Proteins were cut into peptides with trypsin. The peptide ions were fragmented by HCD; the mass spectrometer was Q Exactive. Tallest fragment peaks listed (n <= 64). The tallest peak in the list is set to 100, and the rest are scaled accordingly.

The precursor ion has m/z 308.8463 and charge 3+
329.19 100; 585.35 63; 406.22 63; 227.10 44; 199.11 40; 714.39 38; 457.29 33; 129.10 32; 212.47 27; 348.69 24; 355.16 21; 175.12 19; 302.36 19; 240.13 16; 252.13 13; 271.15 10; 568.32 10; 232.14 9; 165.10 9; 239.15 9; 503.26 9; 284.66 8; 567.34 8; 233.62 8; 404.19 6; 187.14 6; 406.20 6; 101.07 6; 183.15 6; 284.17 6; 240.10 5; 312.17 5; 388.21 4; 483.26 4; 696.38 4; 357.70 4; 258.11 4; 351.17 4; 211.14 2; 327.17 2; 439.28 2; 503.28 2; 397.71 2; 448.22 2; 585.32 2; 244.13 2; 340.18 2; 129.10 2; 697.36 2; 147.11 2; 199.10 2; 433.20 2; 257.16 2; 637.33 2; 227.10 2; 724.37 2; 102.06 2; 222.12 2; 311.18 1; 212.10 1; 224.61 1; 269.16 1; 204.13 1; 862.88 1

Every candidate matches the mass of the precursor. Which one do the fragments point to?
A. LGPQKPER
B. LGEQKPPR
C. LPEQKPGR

The answer is C. The b and y ion matches total 3 for A, 2 for B and 10 for C.

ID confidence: 99%
Interpreted peaks: 175.12 is y1 +R, 232.14 is y2 +G, 329.19 is y3 +P, 165.10 is y3++, 457.29 is y4 +K, 585.35 is y5 +Q, 714.39 is y6 +E, 357.70 is y6++, 406.22 is y7++ +P, 271.15 is y7+++, 211.14 is b2 +LP, 311.18 is y3-H2O, 312.17 is y3-NH3, 439.28 is y4-H2O, 568.32 is y5-NH3, 284.66 is y5-NH3++, 696.38 is y6-H2O, 697.36 is y6-NH3, 348.69 is y6-H2O++, 397.71 is y7-NH3++, 183.15 is a2, 199.11 is internal PE-CO, 227.10 is internal PE, 240.10 is internal EQ-H2O, 257.16 is internal QK, 258.11 is internal EQ, 355.16 is internal PEQ, 483.26 is internal PEQK, 637.33 is internal PEQKPG, 101.07 is imm. Q, 102.06 is imm. E